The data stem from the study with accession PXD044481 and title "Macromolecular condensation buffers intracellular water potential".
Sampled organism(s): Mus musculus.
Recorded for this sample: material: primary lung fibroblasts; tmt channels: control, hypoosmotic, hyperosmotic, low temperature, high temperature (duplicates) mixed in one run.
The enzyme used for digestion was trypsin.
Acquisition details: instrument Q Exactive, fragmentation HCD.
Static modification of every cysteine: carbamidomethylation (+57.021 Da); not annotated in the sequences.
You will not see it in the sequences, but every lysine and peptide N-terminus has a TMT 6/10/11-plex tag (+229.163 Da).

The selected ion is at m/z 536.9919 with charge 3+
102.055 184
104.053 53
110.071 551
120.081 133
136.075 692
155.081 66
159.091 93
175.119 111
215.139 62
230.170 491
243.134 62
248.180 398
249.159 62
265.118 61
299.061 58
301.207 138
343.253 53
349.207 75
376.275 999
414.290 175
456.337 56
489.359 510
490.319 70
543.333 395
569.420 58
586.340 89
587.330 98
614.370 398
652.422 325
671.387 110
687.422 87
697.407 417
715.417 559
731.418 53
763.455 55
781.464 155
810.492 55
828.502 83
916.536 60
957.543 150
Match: ALEATIEYIK, almost certain, 99%
Elemental formula: C69[13C]8H127N13[15N]2O21
Mass error: -0.1 ppm
Bonds covered: 9 of 9
Protein match: Talin-2 (Tln2, Q71LX4)
Protein positions: 2057-2066
Order not fixed by the main ion series: none
Interpreted peaks:
  102.055 immonium E
  136.075 immonium Y
  215.139 internal TI
  230.170 intact tag
  243.134 internal LE
  301.207 b1
  376.275 y1
  414.290 b2
  489.359 y2
  543.333 b3
  614.370 b4
  652.422 y3
  687.422 a5
  697.407 b5-H2O
  715.417 b5
  763.455 y4-H2O
  781.464 y4
  810.492 b6-H2O
  828.502 b6
  957.543 b7